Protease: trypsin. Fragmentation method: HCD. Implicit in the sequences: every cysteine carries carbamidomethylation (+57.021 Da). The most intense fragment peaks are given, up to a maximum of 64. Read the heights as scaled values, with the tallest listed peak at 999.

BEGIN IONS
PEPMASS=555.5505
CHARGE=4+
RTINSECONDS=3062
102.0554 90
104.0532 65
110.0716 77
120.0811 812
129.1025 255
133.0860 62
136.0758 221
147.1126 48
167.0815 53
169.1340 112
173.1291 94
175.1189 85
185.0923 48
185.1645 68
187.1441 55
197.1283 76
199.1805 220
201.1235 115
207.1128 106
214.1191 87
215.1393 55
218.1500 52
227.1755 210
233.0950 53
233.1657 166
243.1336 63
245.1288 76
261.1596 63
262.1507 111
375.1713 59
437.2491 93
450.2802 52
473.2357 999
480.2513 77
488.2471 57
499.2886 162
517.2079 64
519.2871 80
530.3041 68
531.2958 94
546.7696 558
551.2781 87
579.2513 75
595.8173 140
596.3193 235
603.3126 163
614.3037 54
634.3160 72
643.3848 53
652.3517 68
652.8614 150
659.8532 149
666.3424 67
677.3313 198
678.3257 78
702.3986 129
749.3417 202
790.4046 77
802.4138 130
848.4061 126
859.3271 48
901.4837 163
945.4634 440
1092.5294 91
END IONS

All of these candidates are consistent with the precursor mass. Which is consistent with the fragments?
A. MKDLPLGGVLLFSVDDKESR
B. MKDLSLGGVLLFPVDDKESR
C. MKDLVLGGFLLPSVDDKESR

Chosen: B (MKDLSLGGVLLFPVDDKESR). Count of matched b and y ions: 8 for A, 15 for B and 8 for C.

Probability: 99%
Fragment annotation: 473.2357 = y8++, 120.0811 = Imm-F, 546.7696 = y9++, 945.4634 = y8, 199.1805 = LL-CO internal, 227.1755 = LL internal, 749.3417 = y6, 233.1657 = LF-CO internal, 603.3126 = y10++, 901.4837 = b9, 659.8532 = y11++, 802.4138 = b8, 848.4061 = y7, 201.1235 = LS internal, 169.1340 = PV-CO internal, 262.1507 = y2, 173.1291 = LS-CO internal, 1092.5294 = y9, 102.0554 = Imm-E, 214.1191 = GGV internal, 175.1189 = y1, 519.2871 = y4, 197.1283 = PV internal, 245.1288 = FP internal, 634.3160 = y5, 104.0532 = Imm-M, 261.1596 = LF internal, 375.1713 = b3